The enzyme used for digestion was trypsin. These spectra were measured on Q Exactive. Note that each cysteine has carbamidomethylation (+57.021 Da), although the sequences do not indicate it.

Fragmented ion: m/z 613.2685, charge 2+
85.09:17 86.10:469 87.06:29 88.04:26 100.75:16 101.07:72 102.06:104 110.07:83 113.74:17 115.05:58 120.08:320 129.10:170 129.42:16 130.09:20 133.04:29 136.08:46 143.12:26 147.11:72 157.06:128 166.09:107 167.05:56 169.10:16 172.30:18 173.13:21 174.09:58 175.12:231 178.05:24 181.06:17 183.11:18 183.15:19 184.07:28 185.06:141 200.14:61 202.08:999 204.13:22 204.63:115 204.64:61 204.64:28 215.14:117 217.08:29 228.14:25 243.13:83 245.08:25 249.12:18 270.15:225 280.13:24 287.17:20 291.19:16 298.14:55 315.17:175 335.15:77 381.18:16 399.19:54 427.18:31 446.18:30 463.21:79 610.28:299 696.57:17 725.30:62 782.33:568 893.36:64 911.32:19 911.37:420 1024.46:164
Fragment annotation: 175.12 is y1 +R, 335.15 is y2 +C, 463.21 is y3 +Q, 610.28 is y4 +F, 725.30 is y5 +D, 782.33 is y6 +G, 911.37 is y7 +E, 1024.46 is y8 +L, 202.08 is b2 +SN, 315.17 is b3 +L, 446.18 is y3-NH3, 893.36 is y7-H2O, 184.07 is b2-H2O, 185.06 is b2-NH3, 298.14 is b3-NH3, 427.18 is b4-NH3, 174.09 is a2, 287.17 is a3, 200.14 is NL-CO internal, 215.14 is LE-CO internal, 228.14 is NL internal, 243.13 is LE internal, 86.10 is Imm-L/I, 87.06 is Imm-N, 88.04 is Imm-D, 101.07 is Imm-Q, 102.06 is Imm-E, 120.08 is Imm-F, 133.04 is Imm-C(cam)
Proposed peptide: SNLEGDFQCR
Match confidence: confident, 99%
Could also be: none close
Elemental formula: C49H76N16O19S; Precursor mass error: +2.5 ppm; Share of listed intensity explained: 75%; Cleavages seen: 8 of 9; Measured neutral mass: 1224.522 Da